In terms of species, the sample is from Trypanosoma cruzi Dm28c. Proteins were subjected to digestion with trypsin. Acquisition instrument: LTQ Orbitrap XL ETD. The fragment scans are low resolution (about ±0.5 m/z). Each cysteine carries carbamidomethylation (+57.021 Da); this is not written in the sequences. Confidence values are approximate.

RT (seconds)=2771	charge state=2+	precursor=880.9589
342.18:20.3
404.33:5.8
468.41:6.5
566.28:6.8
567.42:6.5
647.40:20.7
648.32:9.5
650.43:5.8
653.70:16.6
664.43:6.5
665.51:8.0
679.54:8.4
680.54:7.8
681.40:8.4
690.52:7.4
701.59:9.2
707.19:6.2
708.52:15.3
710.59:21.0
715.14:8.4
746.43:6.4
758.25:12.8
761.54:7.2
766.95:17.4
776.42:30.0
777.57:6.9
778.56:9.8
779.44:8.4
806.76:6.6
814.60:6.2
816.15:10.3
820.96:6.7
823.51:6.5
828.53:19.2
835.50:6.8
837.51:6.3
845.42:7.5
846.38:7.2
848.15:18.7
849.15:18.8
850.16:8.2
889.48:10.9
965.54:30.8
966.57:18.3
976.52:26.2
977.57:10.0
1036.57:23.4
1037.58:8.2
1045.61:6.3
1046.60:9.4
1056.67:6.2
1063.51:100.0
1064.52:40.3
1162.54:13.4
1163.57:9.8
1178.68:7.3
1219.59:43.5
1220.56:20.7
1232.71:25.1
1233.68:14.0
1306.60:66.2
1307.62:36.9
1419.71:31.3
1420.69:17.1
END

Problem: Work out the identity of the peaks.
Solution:
1063.51 → y9
1306.60 → y12
1219.59 → y11
1064.52 → y9 M+1
1307.62 → y12 M+1
1419.71 → y13
776.42 → y6
976.52 → y8
710.59 → y13(2+)
647.40 → y5
1220.56 → y11 M+1
342.18 → b3
766.95 → y14(2+)
1420.69 → y13 M+1
1162.54 → y10
889.48 → y7
977.57 → y8 M+1
1163.57 → y10 M+1
648.32 → y5 M+1
681.40 → b7-NH3
777.57 → y6 M+1
1045.61 → y9-H2O
404.33 → y3

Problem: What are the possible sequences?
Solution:
- NNILSGVSSIENETKR (prob. 0.99)

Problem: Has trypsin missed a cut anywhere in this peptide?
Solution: Missed cleavage count: 1; located after K15.

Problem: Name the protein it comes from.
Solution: C2 domain-containing protein (TCDM_11424, V5B4V3), residues 394 to 409.

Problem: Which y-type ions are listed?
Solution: y3, y5, y6, y7, y8, y9, y10, y11, y12, y13 and y14.